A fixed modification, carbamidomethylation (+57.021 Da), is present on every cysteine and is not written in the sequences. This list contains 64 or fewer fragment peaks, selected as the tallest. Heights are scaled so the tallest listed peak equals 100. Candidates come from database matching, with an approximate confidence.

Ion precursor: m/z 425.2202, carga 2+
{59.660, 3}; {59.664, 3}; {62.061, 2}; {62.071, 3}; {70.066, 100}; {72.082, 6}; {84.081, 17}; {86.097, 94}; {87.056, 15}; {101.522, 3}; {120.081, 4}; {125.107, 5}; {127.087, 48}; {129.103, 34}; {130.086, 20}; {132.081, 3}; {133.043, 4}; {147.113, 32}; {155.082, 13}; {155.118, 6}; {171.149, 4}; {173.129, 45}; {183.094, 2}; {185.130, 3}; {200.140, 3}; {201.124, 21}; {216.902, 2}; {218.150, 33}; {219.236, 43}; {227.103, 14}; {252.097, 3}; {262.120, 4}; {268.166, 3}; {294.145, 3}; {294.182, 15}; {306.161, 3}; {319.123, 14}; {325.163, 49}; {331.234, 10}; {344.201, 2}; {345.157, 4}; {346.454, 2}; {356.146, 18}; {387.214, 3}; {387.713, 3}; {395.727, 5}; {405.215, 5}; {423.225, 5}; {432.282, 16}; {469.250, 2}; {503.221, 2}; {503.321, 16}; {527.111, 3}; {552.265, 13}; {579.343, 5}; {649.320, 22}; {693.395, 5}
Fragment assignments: 70.066 is Imm-P | 84.081 is Imm-K-NH3 | 86.097 is Imm-L/I | 120.081 is Imm-F | 129.103 is y_1-H2O | 130.086 is y_1-NH3 | 147.113 is y_1 | 173.129 is a_2 | 201.124 is b_2 | 227.103 is PE internal | 294.182 is y_2 | 325.163 is y_5²⁺ | 356.146 is PEE internal | 405.215 is y_3-H2O | 423.225 is y_3 | 552.265 is y_4 | 649.320 is y_5
Sequence: LSPEEFK (near certain, 99%)
Mods: none; Elemental formula: C39H60N8O13; Theoretical neutral mass: 848.4280 Da; Explained intensity: 62%; Bonds covered: 5 of 6; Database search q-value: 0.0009; Precursor neutral mass: 848.426 Da; Stretches of unproven order: L1-S2

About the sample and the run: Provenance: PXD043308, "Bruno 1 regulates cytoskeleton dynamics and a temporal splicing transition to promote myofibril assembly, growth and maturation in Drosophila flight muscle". The sample originates from Drosophila melanogaster. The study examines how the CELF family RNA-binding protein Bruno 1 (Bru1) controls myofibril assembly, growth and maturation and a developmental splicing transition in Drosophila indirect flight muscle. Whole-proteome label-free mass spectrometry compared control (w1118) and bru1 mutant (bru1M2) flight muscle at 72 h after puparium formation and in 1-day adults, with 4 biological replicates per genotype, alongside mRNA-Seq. Sample details: material: flight muscle. Peptides were generated by digestion with trypsin. Spectra were acquired by HCD fragmentation; the instrument was Q Exactive HF.